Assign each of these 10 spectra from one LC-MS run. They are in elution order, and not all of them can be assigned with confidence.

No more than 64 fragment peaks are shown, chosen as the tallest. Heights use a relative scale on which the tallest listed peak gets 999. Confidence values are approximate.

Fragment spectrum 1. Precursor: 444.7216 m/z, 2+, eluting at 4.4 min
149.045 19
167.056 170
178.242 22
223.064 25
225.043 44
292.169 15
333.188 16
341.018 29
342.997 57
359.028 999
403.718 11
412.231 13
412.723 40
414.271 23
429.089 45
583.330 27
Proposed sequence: SAM(ox)HLASR, 90%
Bond coverage: 2 of 7
Residues whose order the peaks leave open: S1-M3, H4-L5, A6-R8
Assignments: y5^2+ at 292.169; y3 at 333.188; parent-64^2+ at 412.723; y5 at 583.330

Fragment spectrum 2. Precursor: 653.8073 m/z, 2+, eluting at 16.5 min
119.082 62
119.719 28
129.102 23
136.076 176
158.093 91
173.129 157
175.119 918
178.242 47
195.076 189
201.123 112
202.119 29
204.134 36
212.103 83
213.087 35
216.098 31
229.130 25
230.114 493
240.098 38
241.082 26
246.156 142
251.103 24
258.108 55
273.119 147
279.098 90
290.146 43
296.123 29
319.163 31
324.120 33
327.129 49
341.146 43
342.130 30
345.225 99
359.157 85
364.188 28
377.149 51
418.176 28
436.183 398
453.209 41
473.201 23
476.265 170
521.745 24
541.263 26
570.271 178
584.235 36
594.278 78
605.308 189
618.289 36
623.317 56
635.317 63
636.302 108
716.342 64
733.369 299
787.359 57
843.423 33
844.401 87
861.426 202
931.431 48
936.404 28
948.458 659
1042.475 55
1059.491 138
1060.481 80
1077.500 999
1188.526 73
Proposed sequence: TQESQQEMVAR, 99%
Bond coverage: 9 of 10
Residues whose order the peaks leave open: T1-Q2
Assignments: y1-17 at 158.093; y1 at 175.119; a2 at 202.119; b2-18 at 212.103; b2-17 at 213.087; internal SQ at 216.098; y2-17 at 229.130; b2 at 230.114; internal QE-18 at 240.098; y2 at 246.156; internal QE at 258.108; b3-18 at 341.146; b3-17 at 342.130; y3 at 345.225; b3 at 359.157; internal QESQ at 473.201; y4 at 476.265; y10-18^2+ at 594.278; y5 at 605.308; y6-17 at 716.342; y6 at 733.369; y7-18 at 843.423; y7-17 at 844.401; y7 at 861.426; y8-17 at 931.431; y8 at 948.458; y9-18 at 1059.491; y9-17 at 1060.481; y9 at 1077.500; y10-17 at 1188.526

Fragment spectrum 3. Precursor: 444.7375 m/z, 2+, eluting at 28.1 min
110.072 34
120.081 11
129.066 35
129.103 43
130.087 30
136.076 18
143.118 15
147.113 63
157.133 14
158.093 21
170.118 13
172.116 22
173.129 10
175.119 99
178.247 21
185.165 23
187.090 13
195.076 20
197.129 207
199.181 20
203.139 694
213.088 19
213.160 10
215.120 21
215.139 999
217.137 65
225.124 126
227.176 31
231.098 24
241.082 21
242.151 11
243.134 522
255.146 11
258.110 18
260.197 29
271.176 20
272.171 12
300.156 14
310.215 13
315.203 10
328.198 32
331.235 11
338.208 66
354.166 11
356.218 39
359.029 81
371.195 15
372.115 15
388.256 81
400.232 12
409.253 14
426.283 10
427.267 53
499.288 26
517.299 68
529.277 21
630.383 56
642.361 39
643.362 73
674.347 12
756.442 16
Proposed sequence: EELEGALK, 90%
Bond coverage: 6 of 7
Residues whose order the peaks leave open: none
Assignments: y1-18 at 129.103; y1-17 at 130.087; y1 at 147.113; a2 at 231.098; b2-18 at 241.082; y2 at 260.197; y3 at 331.235; b3-18 at 354.166; y4 at 388.256; y5-18 at 499.288; y5 at 517.299; y6 at 630.383

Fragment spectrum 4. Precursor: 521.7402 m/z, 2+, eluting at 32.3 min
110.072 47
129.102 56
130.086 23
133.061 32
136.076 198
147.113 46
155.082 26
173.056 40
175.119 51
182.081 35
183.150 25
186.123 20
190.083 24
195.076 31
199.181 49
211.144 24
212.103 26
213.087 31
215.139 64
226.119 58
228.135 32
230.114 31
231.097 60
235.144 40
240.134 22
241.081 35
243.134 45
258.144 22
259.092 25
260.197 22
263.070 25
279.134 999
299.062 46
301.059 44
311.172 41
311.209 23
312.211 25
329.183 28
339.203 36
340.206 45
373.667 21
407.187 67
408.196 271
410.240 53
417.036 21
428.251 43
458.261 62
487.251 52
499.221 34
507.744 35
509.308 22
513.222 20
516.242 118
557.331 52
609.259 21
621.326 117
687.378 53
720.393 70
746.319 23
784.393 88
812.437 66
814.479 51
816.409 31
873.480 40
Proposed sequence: EEYVDM(ox)IK, 90%
Bond coverage: 4 of 7
Residues whose order the peaks leave open: V4-M6
Assignments: y1-18 at 129.102; y1-17 at 130.086; immonium Y at 136.076; y1 at 147.113; a2 at 231.097; b2-18 at 241.081; b2 at 259.092; y2 at 260.197; y5^2+ at 311.172; y4-64 at 458.261; parent-17^2+ at 513.222; y5-64 at 557.331; y5 at 621.326; y6-64 at 720.393; y6 at 784.393

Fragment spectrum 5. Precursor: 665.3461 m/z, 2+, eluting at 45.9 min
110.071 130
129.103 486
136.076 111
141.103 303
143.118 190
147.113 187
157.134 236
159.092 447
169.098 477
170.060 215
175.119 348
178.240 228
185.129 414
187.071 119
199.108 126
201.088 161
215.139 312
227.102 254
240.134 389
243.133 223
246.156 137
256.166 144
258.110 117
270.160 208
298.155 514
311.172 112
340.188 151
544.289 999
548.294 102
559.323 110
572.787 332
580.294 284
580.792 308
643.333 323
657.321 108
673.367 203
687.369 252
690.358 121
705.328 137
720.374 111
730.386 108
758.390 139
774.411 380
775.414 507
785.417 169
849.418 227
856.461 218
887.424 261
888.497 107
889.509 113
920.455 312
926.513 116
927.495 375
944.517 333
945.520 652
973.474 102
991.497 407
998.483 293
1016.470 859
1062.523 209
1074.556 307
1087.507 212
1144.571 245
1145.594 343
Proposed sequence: GIPAAAEEVM(ox)VAR, 90%
Bond coverage: 8 of 12
Residues whose order the peaks leave open: G1-I2, E8-V11
Assignments: a2 at 143.118; y1 at 175.119; y2 at 246.156; y11-64^2+ at 548.294; y11^2+ at 580.294; y11^2+ M+1 at 580.792; y6 at 720.374; y7-64 at 785.417; y7 at 849.418; y8-64 at 856.461; y8 at 920.455; y9-64 at 927.495; y9-18 at 973.474; y9 at 991.497; y10 at 1062.523
Likely also present: LAAEGLTNAEIAR (2+), giving b2 at 185.129; b3 at 256.166; y5 at 559.323; y6 at 673.367; y7 at 774.411; y9 at 944.517

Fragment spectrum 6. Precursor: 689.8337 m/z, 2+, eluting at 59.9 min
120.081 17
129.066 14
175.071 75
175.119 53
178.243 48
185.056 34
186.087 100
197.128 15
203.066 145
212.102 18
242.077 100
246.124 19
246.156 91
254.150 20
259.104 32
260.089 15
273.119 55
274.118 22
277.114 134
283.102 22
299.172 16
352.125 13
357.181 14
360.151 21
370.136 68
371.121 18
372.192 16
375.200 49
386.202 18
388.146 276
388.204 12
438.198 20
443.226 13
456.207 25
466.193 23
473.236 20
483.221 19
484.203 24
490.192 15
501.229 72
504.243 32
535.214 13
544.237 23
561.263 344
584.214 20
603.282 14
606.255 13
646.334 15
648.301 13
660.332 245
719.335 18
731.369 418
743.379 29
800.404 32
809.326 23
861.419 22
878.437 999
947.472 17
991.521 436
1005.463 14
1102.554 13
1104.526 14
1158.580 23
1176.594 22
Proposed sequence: DSGQIFAVGEEAR, 99%
Bond coverage: 11 of 12
Residues whose order the peaks leave open: D1-S2
Assignments: immonium F at 120.081; a2 at 175.071; y1 at 175.119; b2-18 at 185.056; internal GQ at 186.087; b2 at 203.066; b3-18 at 242.077; y2 at 246.156; b3 at 260.089; internal SGQ at 273.119; internal GQI at 299.172; y7-18^2+ at 357.181; a4 at 360.151; b4-18 at 370.136; b4-17 at 371.121; y3 at 375.200; internal SGQI at 386.202; b4 at 388.146; a5 at 473.236; b5-18 at 483.221; b5-17 at 484.203; b5 at 501.229; y4 at 504.243; y5-17 at 544.237; y5 at 561.263; b6 at 648.301; y6 at 660.332; b7 at 719.335; y7 at 731.369; y8-17 at 861.419; y8 at 878.437; y9 at 991.521; y10-17 at 1102.554; y11 at 1176.594
Likely also present: AMHEDPQVPNFGPPGYGPR (3+), giving b5 at 584.214; y6 at 646.334; y7 at 743.379; y8 at 800.404; b7 at 809.326; y9 at 947.472

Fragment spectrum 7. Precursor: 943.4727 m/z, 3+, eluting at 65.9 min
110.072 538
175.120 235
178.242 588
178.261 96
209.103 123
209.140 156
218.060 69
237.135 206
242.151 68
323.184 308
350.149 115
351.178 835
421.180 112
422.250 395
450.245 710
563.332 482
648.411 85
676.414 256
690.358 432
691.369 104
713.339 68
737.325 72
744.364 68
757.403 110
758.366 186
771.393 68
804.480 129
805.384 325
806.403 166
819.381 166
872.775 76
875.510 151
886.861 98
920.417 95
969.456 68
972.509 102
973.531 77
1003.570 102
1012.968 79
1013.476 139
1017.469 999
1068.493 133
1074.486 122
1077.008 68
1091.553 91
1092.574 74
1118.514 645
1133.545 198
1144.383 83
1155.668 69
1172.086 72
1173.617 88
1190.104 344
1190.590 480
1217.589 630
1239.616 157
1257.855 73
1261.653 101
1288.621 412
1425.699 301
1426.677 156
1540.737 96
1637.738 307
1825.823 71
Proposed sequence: GGVHVLIQAQSTPDHAVTPDDMAALER, 99%
Bond coverage: 18 of 26
Residues whose order the peaks leave open: G1-H4, S11-T12, M22-E26
Assignments: immonium H at 110.072; y1 at 175.120; internal HA at 209.103; internal VH-28 at 209.140; internal VH at 237.135; internal IQ at 242.151; a4 at 323.184; internal PDH at 350.149; b4 at 351.178; internal PDHA at 421.180; a5 at 422.250; b5 at 450.245; b6 at 563.332; b7 at 676.414; y6 at 690.358; y13^2+ at 713.339; b8 at 804.480; y7 at 805.384; b16^2+ at 806.403; y15^2+ at 819.381; b9 at 875.510; y8 at 920.417; b10 at 1003.570; y19^2+ at 1012.968; y19^2+ M+1 at 1013.476; y9 at 1017.469; y20-17^2+ at 1068.493; y20^2+ at 1077.008; y10 at 1118.514; y21^2+ at 1133.545; b12-18 at 1173.617; y22^2+ at 1190.104; y11 at 1217.589; y23^2+ at 1239.616; y12 at 1288.621; y13 at 1425.699; y14 at 1540.737; y15 at 1637.738; y17 at 1825.823

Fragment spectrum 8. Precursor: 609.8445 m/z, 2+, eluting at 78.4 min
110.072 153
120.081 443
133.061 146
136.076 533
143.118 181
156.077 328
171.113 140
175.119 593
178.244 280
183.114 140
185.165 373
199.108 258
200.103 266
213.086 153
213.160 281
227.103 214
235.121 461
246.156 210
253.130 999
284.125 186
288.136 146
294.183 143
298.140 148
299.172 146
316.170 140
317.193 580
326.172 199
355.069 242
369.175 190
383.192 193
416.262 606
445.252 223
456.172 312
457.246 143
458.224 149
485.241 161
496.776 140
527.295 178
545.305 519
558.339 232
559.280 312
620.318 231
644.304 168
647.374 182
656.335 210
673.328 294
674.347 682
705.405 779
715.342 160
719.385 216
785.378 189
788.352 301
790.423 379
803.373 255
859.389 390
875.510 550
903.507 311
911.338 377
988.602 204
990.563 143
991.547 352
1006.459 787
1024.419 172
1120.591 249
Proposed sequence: ETLGIFIQAAR, 99%
Bond coverage: 8 of 10
Residues whose order the peaks leave open: E1-T2, G4-I5
Assignments: immonium F at 120.081; y1 at 175.119; b2-18 at 213.086; y2 at 246.156; y3 at 317.193; b3-18 at 326.172; b4-18 at 383.192; y4 at 445.252; y5 at 558.339; y6 at 705.405; y8 at 875.510; y9 at 988.602

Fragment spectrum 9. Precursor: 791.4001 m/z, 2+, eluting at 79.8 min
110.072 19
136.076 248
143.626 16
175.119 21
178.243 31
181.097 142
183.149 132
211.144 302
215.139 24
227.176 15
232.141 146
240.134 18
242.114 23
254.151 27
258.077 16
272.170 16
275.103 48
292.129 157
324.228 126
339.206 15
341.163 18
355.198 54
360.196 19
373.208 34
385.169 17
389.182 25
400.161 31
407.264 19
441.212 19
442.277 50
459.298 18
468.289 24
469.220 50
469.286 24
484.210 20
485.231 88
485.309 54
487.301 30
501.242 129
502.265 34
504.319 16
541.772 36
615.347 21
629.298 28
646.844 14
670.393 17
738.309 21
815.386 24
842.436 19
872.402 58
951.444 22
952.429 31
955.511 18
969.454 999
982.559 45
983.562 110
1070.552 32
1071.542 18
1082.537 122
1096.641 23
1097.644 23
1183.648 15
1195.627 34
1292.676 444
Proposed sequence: FNHLDLGDIDGIPR, 90%
Bond coverage: 8 of 13
Residues whose order the peaks leave open: F1-H3, G7-D8, I9-D10, G11-I12
Assignments: immonium H at 110.072; y1 at 175.119; y2 at 272.170; y4 at 442.277; y6 at 670.393; y8 at 842.436; y9 at 955.511; y10 at 1070.552; y11 at 1183.648

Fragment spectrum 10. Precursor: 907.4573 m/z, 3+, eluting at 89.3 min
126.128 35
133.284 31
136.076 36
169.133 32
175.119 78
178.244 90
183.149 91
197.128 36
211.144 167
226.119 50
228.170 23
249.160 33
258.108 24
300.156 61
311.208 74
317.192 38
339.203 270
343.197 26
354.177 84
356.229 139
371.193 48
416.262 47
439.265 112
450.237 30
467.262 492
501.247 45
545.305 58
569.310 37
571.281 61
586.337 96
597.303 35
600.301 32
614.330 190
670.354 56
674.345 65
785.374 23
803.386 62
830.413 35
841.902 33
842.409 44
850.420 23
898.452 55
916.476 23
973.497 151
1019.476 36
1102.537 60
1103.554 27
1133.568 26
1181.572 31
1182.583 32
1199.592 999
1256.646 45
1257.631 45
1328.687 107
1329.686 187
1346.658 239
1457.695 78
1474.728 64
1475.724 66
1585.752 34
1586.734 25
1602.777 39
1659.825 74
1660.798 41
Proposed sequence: YLSMEPVVAAPEAEYAIKEEDLPR, 60%
Assignments: immonium Y at 136.076; y1 at 175.119; a2 at 249.160; y14^2+ at 830.413; b18-17^2+ at 973.497; b20-17^2+ at 1102.537; y14 at 1659.825

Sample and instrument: The biological material was derived from Moorella thermoacetica ATCC 39073. Sample conditions: strain: ATCC 39073. Enzyme: trypsin. Spectra from Orbitrap Fusion Lumos, fragmentation method HCD.